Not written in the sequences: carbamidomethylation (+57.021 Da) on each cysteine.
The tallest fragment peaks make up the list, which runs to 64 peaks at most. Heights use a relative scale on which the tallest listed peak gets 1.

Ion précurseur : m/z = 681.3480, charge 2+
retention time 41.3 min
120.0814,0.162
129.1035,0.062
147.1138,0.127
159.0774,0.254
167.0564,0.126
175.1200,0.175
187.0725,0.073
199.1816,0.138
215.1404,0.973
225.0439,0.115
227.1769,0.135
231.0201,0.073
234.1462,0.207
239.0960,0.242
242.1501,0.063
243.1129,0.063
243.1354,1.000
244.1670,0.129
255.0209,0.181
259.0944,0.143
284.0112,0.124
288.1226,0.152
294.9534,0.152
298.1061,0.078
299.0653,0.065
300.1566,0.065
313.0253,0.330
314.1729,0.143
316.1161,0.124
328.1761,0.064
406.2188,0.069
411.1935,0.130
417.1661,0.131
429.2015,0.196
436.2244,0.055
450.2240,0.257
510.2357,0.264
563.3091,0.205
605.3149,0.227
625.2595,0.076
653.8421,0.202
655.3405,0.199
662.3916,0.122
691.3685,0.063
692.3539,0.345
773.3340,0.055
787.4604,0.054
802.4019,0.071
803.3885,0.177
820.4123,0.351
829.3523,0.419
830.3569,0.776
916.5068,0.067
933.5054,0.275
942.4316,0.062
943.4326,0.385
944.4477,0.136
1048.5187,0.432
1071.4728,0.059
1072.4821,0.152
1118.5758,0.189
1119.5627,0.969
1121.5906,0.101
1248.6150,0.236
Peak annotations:
* 147.1138 = y1
* 234.1462 = y2
* 450.2240 = y4
* 563.3091 = y5
* 692.3539 = y6
* 820.4123 = y7
* 933.5054 = y8
* 1048.5187 = y9
* 1119.5627 = y10
* 1248.6150 = y11
* 243.1354 = b2
* 314.1729 = b3
* 429.2015 = b4
* 129.1035 = y1-H2O
* 802.4019 = y7-H2O
* 803.3885 = y7-NH3
* 411.1935 = b4-H2O
* 215.1404 = a2
* 187.0725 = AD internal
* 242.1501 = LQ internal
* 298.1061 = EAD-H2O internal
* 300.1566 = ADL internal
* 316.1161 = EAD internal
Top hit: LEADLQELSQ(+0.98)SK
Confidence in the match: very strong
Next best: none found
Modified residues: deamidation on Q10
Calculated mass: 1360.6722 Da
Explained intensity: 50%
Bonds covered: 10 of 11
Observed mass: 1360.681 Da
Residues whose order the peaks leave open: S9-Q10
Probable co-eluting peptide: TGEELGFDYGDR, charge 2, m/z 679.80; its peaks: b2 159.0774, y1 175.1200, b3 288.1226, b4 417.1661, y4 510.2357, y5 625.2595, y7 829.3523

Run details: This sample is of Homo sapiens origin. Fragmentation was carried out by HCD.